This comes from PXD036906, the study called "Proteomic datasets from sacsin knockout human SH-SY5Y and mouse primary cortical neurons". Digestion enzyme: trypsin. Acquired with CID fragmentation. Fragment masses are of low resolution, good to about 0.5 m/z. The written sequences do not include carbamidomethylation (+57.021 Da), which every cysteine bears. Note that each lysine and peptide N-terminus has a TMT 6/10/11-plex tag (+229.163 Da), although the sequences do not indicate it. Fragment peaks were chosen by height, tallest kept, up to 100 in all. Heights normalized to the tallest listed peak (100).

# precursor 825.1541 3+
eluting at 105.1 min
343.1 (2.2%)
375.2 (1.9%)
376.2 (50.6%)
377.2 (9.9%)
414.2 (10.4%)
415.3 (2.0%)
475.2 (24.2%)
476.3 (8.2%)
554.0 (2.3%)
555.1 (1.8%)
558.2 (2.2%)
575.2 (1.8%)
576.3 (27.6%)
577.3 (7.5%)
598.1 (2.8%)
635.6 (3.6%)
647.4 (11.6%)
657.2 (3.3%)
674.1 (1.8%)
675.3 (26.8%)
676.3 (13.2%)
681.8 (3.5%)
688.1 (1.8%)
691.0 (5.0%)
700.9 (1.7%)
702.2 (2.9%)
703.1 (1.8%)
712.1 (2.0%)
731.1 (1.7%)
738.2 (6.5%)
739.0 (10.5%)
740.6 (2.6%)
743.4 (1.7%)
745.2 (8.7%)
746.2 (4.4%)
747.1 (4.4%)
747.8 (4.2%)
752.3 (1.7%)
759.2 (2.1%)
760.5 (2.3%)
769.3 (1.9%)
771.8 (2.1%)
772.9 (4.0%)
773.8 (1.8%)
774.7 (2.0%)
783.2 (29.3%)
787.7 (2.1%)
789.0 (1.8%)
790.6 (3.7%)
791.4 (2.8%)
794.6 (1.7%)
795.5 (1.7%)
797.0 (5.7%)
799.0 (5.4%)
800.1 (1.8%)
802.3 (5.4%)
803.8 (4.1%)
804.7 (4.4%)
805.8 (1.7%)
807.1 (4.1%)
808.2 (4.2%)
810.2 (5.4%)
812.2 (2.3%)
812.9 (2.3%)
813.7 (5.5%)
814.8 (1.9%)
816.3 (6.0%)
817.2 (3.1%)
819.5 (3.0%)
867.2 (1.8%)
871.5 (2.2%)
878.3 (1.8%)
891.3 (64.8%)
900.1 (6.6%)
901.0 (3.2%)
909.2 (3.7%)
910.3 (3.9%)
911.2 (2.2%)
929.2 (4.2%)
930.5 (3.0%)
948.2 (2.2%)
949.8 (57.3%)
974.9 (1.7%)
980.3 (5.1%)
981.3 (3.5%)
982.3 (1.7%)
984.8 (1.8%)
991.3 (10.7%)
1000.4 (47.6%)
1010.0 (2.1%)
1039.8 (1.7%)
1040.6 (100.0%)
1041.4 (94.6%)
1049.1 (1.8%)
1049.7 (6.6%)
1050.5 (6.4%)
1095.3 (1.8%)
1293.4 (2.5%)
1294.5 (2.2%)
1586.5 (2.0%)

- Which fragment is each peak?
  376.2 (y1); 475.2 (y2); 576.3 (y3); 675.3 (y4); 772.9 (y13^2); 816.3 (y14^2); 343.1 (b1); 414.2 (b2); 745.2 (b5); 647.4 (b11^2); 783.2 (b14^2); 900.1 (b16^2); 949.8 (b17^2); 1000.4 (b18^2); 558.2 (y3-18); 891.3 (b16-18^2); 991.3 (b18-18^2); 1040.6 (b19-18^2); 377.2 (y1 M+1); 415.3 (b2 M+1); 476.3 (y2 M+1); 577.3 (y3 M+1); 676.3 (y4 M+1); 746.2 (b5 M+1)

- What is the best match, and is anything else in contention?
  #1 LAPSFPSPPAVSIASFVTVK - confident

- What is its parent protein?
  Pogo transposable element with ZNF domain (Pogz, Q8BZH4), residues 286 to 305.

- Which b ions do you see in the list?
  b1, b2, b5, b11, b14, b16, b17 and b18.

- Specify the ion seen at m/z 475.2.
  mz=475.2; ion=y2; description=the last 2 residues (VK), charge 1+

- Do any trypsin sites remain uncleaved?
  Zero.